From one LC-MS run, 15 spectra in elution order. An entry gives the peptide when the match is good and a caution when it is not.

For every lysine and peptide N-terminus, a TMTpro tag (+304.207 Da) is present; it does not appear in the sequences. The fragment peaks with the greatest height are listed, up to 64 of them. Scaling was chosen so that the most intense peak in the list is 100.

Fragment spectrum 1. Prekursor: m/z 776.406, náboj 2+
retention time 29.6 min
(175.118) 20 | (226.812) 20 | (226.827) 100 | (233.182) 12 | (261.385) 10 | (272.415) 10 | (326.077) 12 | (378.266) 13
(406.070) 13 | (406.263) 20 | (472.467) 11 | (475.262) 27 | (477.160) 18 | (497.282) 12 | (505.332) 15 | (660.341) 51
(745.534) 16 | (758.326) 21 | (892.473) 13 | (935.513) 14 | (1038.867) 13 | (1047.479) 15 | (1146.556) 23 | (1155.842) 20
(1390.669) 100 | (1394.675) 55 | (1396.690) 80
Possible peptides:
1. TVSGQN(deam)ANNSVR 80%
Neutral mass: 1550.797 Da
Peaks accounted for: 660.341 y6, 475.262 y4, 1146.556 y11, 175.118 y1, 406.263 b1, 505.332 b2, 1047.479 y10, 378.266 a1, 892.473 b6

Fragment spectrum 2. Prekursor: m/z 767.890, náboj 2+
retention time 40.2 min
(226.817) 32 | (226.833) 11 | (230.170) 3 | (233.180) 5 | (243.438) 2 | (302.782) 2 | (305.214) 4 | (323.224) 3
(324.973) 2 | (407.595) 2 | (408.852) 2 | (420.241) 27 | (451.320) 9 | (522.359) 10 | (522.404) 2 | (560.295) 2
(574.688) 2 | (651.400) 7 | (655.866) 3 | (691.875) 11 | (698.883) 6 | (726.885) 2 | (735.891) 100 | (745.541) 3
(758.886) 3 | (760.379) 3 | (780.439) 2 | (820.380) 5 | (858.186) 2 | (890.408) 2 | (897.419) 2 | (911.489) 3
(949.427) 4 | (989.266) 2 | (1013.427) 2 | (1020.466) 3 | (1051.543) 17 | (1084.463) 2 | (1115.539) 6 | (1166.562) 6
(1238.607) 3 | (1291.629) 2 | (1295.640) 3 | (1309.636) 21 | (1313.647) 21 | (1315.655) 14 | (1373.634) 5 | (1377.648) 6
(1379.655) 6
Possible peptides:
1. N(deam)GM(ox)MEEAK 80%
2. N(deam)GMM(ox)EEAK 15%
Neutral mass: 1533.765 Da
Peaks accounted for (best match): 735.891 precursor-CH4SO^2, 420.241 b1, 1051.543 y7-CH4SO, 522.359 y2, 451.320 y1, 651.400 y3, 1115.539 y7, 820.380 b5-CH4SO, 305.214 whole tag, 949.427 b6-CH4SO, 1020.466 b7-CH4SO, 911.489 y5, 758.886 precursor-H2O^2, 1084.463 b7, 1013.427 b6, 780.439 y4

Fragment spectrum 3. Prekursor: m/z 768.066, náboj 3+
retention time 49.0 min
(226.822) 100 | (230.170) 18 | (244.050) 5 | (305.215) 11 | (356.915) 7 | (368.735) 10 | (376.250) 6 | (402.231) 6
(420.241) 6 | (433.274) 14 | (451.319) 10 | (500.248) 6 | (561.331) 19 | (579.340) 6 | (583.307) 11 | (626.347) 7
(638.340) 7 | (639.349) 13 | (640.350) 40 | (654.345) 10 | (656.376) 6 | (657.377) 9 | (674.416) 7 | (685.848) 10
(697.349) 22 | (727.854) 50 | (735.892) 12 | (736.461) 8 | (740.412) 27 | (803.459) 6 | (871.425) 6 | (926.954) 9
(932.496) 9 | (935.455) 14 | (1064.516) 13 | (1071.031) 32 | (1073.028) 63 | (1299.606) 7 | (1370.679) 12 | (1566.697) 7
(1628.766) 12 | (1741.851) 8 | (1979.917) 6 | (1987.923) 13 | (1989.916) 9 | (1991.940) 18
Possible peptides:
1. QQIEEATSD(-h2o)YDREK 25%
2. QQIEEATSDYD(-h2o)REK 25%
3. QQIEEAT(-h2o)SDYDREK 20%
4. QQIEEATS(-h2o)DYDREK 15%
Neutral mass: 2301.176 Da
Peaks accounted for (best match): 561.331 b2, 935.455 y13^2, 433.274 b1, 1370.679 y9, 1628.766 y11, 305.215 whole tag, 685.848 y9^2, 368.735 y3^2, 451.319 y1, 932.496 b5, 657.377 b3-NH3, 926.954 y13-NH3^2, 1741.851 y12, 736.461 y3, 674.416 b3, 1566.697 b11, 803.459 b4, 871.425 y12^2

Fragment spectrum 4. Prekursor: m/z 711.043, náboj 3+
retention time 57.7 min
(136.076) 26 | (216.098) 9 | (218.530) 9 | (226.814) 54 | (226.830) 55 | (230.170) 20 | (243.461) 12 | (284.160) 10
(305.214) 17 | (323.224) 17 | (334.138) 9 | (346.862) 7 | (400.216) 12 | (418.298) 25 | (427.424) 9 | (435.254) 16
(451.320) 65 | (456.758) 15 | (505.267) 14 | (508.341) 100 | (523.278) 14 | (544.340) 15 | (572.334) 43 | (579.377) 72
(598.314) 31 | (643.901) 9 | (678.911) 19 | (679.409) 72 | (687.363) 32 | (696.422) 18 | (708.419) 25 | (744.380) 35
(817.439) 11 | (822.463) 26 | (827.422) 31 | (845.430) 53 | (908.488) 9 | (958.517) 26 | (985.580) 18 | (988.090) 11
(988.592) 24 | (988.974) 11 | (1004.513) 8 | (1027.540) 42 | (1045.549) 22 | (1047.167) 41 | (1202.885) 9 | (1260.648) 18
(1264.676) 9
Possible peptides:
1. DAVN(-nh3)GTISYTNEAGK 70%
Neutral mass: 2130.107 Da
Peaks accounted for: 508.341 y2, 579.377 y3, 451.320 y1, 845.430 b6, 572.334 b3-H2O, 1027.540 b8-H2O, 744.380 b5, 687.363 b4, 827.422 b6-H2O, 958.517 b7, 136.076 imm. Y, 822.463 y5, 708.419 y4, 1045.549 b8, 305.214 whole tag, 817.439 a6, 216.098 int(TN)

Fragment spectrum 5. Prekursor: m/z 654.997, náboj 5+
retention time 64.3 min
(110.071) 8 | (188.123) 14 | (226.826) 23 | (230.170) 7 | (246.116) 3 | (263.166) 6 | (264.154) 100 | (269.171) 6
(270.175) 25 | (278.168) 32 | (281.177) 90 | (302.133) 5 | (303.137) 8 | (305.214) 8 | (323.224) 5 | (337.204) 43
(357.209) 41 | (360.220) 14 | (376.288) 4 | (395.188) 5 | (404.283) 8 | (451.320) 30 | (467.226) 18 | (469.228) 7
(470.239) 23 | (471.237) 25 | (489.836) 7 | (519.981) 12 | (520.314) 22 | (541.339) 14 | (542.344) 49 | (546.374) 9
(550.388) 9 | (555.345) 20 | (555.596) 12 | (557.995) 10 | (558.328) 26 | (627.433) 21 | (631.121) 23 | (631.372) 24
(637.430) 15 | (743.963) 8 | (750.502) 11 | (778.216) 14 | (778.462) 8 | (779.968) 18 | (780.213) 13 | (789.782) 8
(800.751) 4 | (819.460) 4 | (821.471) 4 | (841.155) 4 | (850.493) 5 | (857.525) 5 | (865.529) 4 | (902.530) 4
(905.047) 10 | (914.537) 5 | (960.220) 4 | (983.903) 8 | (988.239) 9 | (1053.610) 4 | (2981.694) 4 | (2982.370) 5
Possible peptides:
1. VKAALVDHDNIKSTDISVK with an M+1 precursor 90%
Modifications: only the fixed ones | Formula: C121[13C]28H253N29[15N]8O42 | Calculated mass: 3268.9501 Da | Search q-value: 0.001 | Neutral mass: 3269.949 Da (M+1 peak)
Peaks accounted for: 451.320 y1, 558.328 b10^3+i, 520.314 b9^3+i, 519.981 b9^3, 750.502 y4, 557.995 b10^3, 546.374 b5^2, 550.388 y2, 305.214 whole tag, 404.283 b1, 110.071 imm. H, 489.836 b4^2, 914.537 y11^2, 1053.610 y7, 865.529 y5, 376.288 a1

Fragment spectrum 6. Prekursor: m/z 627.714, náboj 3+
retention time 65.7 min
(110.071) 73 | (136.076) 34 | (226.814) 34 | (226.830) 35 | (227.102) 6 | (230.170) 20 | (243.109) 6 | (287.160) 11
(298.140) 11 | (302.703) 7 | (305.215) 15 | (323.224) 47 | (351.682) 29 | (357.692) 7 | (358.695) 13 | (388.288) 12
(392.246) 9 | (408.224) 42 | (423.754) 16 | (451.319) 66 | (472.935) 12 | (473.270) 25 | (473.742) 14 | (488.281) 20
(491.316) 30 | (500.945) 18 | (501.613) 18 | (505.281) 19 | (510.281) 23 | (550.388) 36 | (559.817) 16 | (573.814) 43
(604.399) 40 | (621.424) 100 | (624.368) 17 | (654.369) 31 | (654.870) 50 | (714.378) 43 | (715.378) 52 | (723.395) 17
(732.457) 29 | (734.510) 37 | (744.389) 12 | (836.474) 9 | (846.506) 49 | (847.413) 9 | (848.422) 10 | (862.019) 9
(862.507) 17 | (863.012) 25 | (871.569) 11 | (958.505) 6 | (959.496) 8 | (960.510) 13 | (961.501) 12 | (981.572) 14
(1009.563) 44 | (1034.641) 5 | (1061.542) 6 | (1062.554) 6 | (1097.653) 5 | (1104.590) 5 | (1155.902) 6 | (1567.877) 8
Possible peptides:
1. SVLQNYHIAVK with an M+1 precursor 99%
Modifications: only the fixed ones | Formula: C74[13C]14H144N18[15N]4O22 | Calculated mass: 1879.1177 Da | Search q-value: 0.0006 | Neutral mass: 1880.120 Da (M+1 peak)
Peaks accounted for: 621.424 y3, 110.071 imm. H, 451.319 y1, 846.506 b5, 1009.563 b6, 573.814 b7^2, 604.399 b3, 734.510 y4, 550.388 y2, 136.076 imm. Y, 491.316 b2, 732.457 b4, 305.215 whole tag, 981.572 a6, 871.569 y5, 392.246 b1, 302.703 y3-NH3^2, 243.109 int(QN), 1034.641 y6

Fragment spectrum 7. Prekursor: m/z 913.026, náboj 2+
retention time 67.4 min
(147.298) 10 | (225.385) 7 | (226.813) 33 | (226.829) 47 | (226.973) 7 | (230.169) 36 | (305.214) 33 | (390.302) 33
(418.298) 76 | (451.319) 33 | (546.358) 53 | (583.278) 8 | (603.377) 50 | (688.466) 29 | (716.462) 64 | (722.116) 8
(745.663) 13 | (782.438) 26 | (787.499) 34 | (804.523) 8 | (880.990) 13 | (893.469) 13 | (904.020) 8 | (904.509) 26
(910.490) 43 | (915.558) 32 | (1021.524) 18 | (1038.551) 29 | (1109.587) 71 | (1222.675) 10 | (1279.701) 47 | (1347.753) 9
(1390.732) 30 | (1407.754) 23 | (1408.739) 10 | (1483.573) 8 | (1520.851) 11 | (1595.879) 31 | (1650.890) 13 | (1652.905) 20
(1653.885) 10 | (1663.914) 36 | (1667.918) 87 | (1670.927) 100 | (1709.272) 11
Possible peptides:
1. LQGIAQQN(-nh3)SFK 65%
2. LQGIAQQ(-nh3)NSFK 10%
Neutral mass: 1824.037 Da
Peaks accounted for (best match): 418.298 b1, 1109.587 y7, 716.462 b4, 546.358 b2, 603.377 b3, 1279.701 y9, 910.490 y5, 787.499 b5, 305.214 whole tag, 390.302 a1, 451.319 y1, 915.558 b6, 1390.732 y10-NH3, 1038.551 y6, 688.466 a4, 904.509 precursor-NH3^2, 782.438 y4, 1407.754 y10, 1021.524 y6-NH3, 893.469 y5-NH3, 1222.675 y8, 904.020 precursor-H2O^2

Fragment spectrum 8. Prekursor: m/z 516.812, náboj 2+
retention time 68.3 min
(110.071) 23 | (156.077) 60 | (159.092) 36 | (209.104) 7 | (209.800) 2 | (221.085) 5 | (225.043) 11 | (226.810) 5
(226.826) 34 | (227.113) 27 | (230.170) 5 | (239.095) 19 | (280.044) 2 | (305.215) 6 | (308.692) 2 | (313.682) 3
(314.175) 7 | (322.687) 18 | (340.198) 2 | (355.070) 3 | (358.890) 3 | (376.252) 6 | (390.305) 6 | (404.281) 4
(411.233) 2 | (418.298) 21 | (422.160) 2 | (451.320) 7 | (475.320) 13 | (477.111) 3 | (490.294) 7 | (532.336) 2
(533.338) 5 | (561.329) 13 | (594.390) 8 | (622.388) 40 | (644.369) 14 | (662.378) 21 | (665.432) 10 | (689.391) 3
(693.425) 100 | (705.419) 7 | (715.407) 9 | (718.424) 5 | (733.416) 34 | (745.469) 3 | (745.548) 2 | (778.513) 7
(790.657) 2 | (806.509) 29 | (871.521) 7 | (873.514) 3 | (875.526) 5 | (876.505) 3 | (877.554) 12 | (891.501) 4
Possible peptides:
1. LGFAIAH 99%
Modifications: only the fixed ones | Formula: C43[13C]7H78N10[15N]2O11 | Calculated mass: 1031.6089 Da | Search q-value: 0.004 | Neutral mass: 1031.609 Da
Peaks accounted for: 693.425 b4, 156.077 y1, 622.388 b3, 806.509 b5, 227.113 y2, 110.071 imm. H, 418.298 b1, 475.320 b2, 877.554 b6, 665.432 a4, 594.390 a3, 778.513 a5, 209.104 y2-H2O, 305.215 whole tag, 390.305 a1, 411.233 y4, 340.198 y3

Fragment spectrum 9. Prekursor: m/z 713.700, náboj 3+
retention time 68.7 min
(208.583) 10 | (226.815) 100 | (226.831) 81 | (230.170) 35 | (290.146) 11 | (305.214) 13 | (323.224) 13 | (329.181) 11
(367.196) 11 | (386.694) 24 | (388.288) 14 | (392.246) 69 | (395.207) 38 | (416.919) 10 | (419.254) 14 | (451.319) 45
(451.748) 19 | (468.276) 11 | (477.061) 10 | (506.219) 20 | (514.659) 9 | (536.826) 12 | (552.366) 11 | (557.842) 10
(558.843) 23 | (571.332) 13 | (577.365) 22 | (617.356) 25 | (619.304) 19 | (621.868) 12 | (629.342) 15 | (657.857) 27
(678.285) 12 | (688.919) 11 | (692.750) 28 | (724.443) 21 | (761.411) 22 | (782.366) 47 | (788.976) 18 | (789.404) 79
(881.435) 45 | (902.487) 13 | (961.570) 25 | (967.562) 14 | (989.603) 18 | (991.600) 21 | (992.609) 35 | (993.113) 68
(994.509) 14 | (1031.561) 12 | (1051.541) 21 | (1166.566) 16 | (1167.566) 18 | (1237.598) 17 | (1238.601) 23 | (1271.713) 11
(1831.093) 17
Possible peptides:
1. SPQDGLAN(deam)GIVYISEDR 90%
Modifications: deamidation on N8 | Formula: C86[13C]7H148N22[15N]2O33 | Calculated mass: 2138.0816 Da | Neutral mass: 2138.078 Da
Peaks accounted for: 789.404 b5, 392.246 b1, 782.366 y6, 881.435 y7, 617.356 b3, 1238.601 y11+i, 761.411 a5, 1051.541 y9, 506.219 y4, 619.304 y5, 1167.566 y10+i, 1237.598 y11, 1166.566 y10, 994.509 y8, 305.214 whole tag, 902.487 b6, 290.146 y2

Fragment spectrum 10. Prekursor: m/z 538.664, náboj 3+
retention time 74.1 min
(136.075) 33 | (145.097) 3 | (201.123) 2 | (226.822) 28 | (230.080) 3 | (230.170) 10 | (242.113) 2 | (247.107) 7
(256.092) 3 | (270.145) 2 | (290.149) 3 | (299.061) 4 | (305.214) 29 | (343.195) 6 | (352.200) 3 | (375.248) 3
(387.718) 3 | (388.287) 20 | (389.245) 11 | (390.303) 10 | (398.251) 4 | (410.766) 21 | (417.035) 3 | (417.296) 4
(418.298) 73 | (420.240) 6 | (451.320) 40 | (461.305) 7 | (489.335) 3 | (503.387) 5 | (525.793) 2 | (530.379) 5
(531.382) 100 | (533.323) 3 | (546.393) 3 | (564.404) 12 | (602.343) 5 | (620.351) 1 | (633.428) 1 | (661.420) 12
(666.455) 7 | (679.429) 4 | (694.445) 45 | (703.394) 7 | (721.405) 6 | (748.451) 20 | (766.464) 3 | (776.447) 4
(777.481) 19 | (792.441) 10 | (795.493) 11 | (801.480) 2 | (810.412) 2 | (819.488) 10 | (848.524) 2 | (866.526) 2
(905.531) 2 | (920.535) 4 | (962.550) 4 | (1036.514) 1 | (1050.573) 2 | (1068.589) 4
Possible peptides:
1. LIYTAS(-h2o)DLK 60%
2. LIYTASD(-h2o)LK 30%
Neutral mass: 1612.970 Da
Peaks accounted for (best match): 531.382 b2, 418.298 b1, 694.445 b3, 451.320 y1, 136.075 imm. Y, 305.214 whole tag, 748.451 y4, 777.481 b4-H2O, 564.404 y2, 661.420 y3-H2O, 795.493 b4, 390.303 a1, 819.488 y5, 666.455 a3, 503.387 a2, 679.429 y3, 920.535 y6, 256.092 int(AS(-h2o)D), 546.393 y2-H2O, 242.113 int(TAS(-h2o)), 848.524 b5-H2O, 1050.573 b7, 866.526 b5, 801.480 y5-H2O

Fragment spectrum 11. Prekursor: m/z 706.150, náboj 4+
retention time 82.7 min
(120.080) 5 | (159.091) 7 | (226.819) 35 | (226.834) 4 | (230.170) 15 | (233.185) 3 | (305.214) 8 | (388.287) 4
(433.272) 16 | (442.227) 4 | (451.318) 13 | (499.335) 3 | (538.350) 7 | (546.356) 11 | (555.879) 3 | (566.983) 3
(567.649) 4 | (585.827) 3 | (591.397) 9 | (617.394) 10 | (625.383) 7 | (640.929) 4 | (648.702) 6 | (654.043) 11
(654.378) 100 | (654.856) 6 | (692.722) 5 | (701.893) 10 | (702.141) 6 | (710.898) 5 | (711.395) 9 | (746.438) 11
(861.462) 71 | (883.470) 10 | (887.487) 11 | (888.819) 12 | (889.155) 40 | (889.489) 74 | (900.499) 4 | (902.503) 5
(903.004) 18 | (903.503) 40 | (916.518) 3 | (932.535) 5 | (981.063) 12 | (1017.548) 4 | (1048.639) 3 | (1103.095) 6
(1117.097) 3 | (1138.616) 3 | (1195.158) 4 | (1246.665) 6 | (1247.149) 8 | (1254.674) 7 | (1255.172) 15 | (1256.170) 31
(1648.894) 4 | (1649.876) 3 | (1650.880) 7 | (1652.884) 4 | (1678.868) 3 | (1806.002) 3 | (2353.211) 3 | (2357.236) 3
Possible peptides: unassigned
Neutral mass: 2820.571 Da

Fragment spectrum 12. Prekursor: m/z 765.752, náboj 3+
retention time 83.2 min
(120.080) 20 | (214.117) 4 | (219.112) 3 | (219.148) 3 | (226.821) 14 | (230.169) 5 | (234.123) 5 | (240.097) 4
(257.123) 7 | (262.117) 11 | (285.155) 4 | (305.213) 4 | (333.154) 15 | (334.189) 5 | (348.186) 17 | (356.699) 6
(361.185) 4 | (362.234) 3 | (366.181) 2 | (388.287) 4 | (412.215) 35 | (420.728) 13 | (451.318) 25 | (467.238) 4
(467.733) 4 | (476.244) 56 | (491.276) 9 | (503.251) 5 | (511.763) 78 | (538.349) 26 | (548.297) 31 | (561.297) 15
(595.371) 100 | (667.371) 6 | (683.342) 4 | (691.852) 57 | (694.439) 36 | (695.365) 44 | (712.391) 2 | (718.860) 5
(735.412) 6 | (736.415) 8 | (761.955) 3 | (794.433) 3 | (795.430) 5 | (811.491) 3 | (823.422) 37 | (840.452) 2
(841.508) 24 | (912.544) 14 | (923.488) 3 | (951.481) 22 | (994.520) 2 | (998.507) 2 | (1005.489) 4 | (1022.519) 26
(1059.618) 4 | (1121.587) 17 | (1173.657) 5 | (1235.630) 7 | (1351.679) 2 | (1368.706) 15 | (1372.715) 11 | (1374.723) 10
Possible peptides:
1. GEGFQQAVNFAFVGSK with an M+1 precursor 99%
Modifications: only the fixed ones | Formula: C93[13C]14H162N22[15N]4O29 | Calculated mass: 2293.2352 Da | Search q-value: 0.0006 | Neutral mass: 2294.234 Da (M+1 peak)
Peaks accounted for: 595.371 y3, 695.365 b4, 823.422 b5, 694.439 y4, 548.297 b3, 1022.519 b7, 538.349 y2, 451.318 y1, 841.508 y5, 951.481 b6, 120.080 imm. F, 1121.587 b8, 333.154 int(GFQ), 912.544 y6, 262.117 int(NF), 491.276 b2, 736.415 y11^2, 1235.630 b9, 257.123 int(QQ), 667.371 a4, 795.430 a5, 234.123 int(NF-CO), 1173.657 y8, 361.185 int(VNF), 305.213 whole tag, 214.117 int(VN), 285.155 int(AVN), 1005.489 b7-NH3, 1059.618 y7, 219.112 int(FA), 923.488 a6, 362.234 b1, 994.520 a7, 366.181 int(FAF)

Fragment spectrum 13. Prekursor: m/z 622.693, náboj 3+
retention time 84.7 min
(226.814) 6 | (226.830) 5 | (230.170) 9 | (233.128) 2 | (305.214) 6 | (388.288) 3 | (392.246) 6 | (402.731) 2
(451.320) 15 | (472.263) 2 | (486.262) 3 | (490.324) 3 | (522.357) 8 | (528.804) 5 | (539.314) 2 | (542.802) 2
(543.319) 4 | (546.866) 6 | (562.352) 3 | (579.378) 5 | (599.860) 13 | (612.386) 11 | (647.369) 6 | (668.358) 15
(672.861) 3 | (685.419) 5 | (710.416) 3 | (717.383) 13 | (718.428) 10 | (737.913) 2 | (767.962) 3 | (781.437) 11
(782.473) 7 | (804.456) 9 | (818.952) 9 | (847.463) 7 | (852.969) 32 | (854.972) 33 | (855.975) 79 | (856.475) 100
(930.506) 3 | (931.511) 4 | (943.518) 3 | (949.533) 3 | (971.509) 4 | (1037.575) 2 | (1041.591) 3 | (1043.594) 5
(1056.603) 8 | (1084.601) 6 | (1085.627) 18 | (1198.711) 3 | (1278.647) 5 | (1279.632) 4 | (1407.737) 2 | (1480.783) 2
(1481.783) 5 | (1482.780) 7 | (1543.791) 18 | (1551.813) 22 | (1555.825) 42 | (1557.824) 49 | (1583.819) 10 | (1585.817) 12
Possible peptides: not identified
Neutral mass: 1865.057 Da

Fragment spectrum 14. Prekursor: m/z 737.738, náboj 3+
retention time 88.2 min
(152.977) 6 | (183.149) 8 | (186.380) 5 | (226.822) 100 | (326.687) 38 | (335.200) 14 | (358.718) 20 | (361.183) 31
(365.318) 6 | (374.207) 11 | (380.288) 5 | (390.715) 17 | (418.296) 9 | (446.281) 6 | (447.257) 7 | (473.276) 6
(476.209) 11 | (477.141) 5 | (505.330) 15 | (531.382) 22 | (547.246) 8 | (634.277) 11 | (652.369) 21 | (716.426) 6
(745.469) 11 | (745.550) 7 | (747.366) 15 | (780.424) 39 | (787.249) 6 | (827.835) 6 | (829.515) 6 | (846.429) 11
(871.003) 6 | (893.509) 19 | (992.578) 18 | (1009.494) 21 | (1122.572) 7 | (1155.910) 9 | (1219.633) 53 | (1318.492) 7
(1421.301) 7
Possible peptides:
1. SLM(ox)QLVPIYVLSAN(deam)GER 99%
Modifications: oxidation on M3 and deamidation on N14 | Formula: C92[13C]7H164N22[15N]2O30S | Calculated mass: 2210.1941 Da | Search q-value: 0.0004 | Neutral mass: 2210.192 Da
Peaks accounted for: 1219.633 y11, 780.424 b4, 361.183 y3, 1009.494 y9, 652.369 b3, 893.509 b5, 992.578 b6, 505.330 b2, 747.366 y7, 476.209 y4, 846.429 y8, 374.207 int(PIY), 634.277 y6, 547.246 y5, 1122.572 y10, 829.515 b5-CH4SO, 716.426 b4-CH4SO, 473.276 int(VPIY)

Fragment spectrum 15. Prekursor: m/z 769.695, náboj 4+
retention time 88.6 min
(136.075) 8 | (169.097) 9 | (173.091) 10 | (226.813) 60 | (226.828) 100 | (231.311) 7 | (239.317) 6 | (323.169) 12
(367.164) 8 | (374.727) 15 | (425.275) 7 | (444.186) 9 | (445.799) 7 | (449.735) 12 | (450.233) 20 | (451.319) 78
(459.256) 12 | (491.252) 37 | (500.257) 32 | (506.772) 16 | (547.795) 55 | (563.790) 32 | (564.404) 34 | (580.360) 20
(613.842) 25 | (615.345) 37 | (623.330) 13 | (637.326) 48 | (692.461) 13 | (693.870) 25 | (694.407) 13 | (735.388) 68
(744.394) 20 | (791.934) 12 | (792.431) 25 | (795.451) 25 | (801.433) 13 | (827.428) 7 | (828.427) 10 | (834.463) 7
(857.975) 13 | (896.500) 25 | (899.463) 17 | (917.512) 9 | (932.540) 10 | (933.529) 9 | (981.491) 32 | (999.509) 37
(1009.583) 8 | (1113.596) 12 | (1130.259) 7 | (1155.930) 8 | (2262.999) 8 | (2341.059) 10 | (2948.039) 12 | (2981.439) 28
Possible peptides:
1. AAAHEDINFITILPAATASGLQLK with an M+2 precursor 90%
Modifications: only the fixed ones | Formula: C127[13C]14H231N31[15N]4O40 | Calculated mass: 3072.7469 Da | Neutral mass: 3074.751 Da (M+2 peak)
Peaks accounted for: 451.319 y1, 735.388 b11-H2O^2, 637.326 b9^2, 564.404 y2, 563.790 b8^2, 792.431 b12-H2O^2+i, 693.870 b10^2, 744.394 b11^2, 450.233 b6^2, 506.772 b7^2, 692.461 y3, 791.934 b12-H2O^2, 425.275 int(TILP)

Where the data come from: Digested with trypsin. The experiment used Orbitrap Fusion Lumos as its mass spectrometer.